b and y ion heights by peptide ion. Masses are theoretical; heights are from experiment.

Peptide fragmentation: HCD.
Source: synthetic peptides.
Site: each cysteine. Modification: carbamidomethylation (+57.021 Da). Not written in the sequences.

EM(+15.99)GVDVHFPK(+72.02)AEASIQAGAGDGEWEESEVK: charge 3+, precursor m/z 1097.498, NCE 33
147.113 (52) y1; 462.256 (41) y4; 591.298 (27) y5; 720.341 (42) y6; 750.345 (33) b13²⁺; 906.420 (46) y7; 931.398 (59) b8; 1092.484 (67) y9
1207.511 (27) y10; 1264.533 (37) y11; 1392.591 (100) y13; 1463.629 (51) y14; 1699.800 (31) b15

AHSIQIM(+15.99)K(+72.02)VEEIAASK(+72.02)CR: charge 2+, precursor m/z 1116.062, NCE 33
175.119 (100) y1; 209.103 (19) b2; 296.135 (17) b3; 537.278 (12) b5

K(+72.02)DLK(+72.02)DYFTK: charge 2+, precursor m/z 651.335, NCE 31
147.113 (66) y1; 248.160 (68) y2; 316.150 (100) b2; 337.163 (2) y5²⁺; 395.229 (44) y3; 429.234 (57) b3; 437.221 (1) y6²⁺; 493.763 (7) y7²⁺
558.292 (37) y4; 629.350 (7) b4; 673.319 (45) y5; 744.377 (24) b5; 873.435 (48) y6; 907.441 (6) b6; 986.519 (60) y7; 1054.509 (2) b7
1101.546 (64) y8

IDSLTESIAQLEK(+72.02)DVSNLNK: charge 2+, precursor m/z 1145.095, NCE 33
147.113 (100) y1; 229.118 (27) b2; 261.156 (10) y2; 316.150 (23) b3; 488.283 (9) y4; 575.315 (8) y5; 989.526 (12) y8; 1118.569 (16) y9
1231.653 (13) y10; 1430.749 (24) y12

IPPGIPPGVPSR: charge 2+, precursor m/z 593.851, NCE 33
175.119 (5) y1; 211.144 (17) b2; 306.677 (1) y6²⁺; 308.197 (1) b3; 355.203 (28) y7²⁺; 359.204 (3) y3; 365.218 (31) b4; 478.302 (11) b5
488.782 (6) y10²⁺; 515.294 (2) y5; 537.309 (75) y11²⁺; 612.346 (7) y6; 709.399 (88) y7; 822.483 (2) y8; 879.505 (8) y9; 976.557 (100) y10
1073.610 (2) y11

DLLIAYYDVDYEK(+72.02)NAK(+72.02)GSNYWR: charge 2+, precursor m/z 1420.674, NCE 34
175.119 (33) y1; 229.118 (99) b2; 342.202 (100) b3; 361.198 (14) y2; 455.286 (26) b4; 524.262 (10) y3; 526.324 (28) b5; 638.305 (11) y4
689.387 (11) b6; 725.337 (14) y5; 782.358 (71) y6; 982.474 (29) y7; 1053.511 (28) y8; 1167.554 (34) y9; 1367.670 (32) y10; 1496.713 (20) y11
1659.776 (33) y12; 1774.803 (17) y13; 1873.871 (10) y14; 1988.898 (10) y15

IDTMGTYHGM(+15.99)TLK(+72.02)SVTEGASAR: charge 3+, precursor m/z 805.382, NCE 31
175.119 (48) y1; 229.118 (54) b2; 246.156 (11) y2; 330.166 (35) b3; 333.188 (4) y3; 404.225 (5) y4; 460.203 (4) b8²⁺; 461.247 (52) y5
590.289 (31) y6; 619.276 (3) b6; 646.346 (8) y12²⁺; 691.337 (100) y7; 790.405 (40) y8; 816.904 (5) y15²⁺; 877.437 (70) y9; 898.436 (6) y16²⁺
976.419 (6) b9; 977.450 (13) b17²⁺; 977.470 (13) y18²⁺; 1041.479 (1) b19²⁺; 1042.991 (12) y19²⁺; 1077.553 (28) y10; 1093.514 (6) y20²⁺; 1120.514 (1) b21²⁺
1123.455 (5) b10; 1151.028 (10) y21²⁺; 1190.638 (3) y11; 1337.586 (1) b12; 1495.742 (2) y14

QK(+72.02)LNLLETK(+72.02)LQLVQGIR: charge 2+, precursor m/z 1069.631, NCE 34
175.119 (100) y1; 329.182 (37) b2; 345.224 (15) y3; 442.266 (31) b3; 926.578 (22) y8; 1126.694 (23) y9; 1227.742 (29) y10; 1356.785 (60) y11
1469.869 (61) y12; 1696.996 (25) y14; 1810.080 (20) y15

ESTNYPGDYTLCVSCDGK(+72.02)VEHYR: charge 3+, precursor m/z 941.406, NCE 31
175.119 (94) y1; 217.082 (61) b2; 318.130 (8) b3; 338.182 (54) y2; 432.173 (36) b4; 452.238 (2) y6²⁺; 475.241 (67) y3; 480.749 (22) y7²⁺
538.262 (7) y8²⁺; 595.236 (66) b5; 604.284 (60) y4; 661.793 (4) y10²⁺; 692.289 (22) b6; 703.352 (55) y5; 791.343 (8) y12²⁺; 903.468 (34) y6
960.490 (100) y7; 1037.454 (29) y16²⁺; 1075.517 (28) y8; 1114.491 (4) y18²⁺; 1235.547 (11) y9; 1253.044 (35) y20²⁺; 1303.568 (5) y21²⁺; 1324.549 (3) b22²⁺
1587.663 (4) b14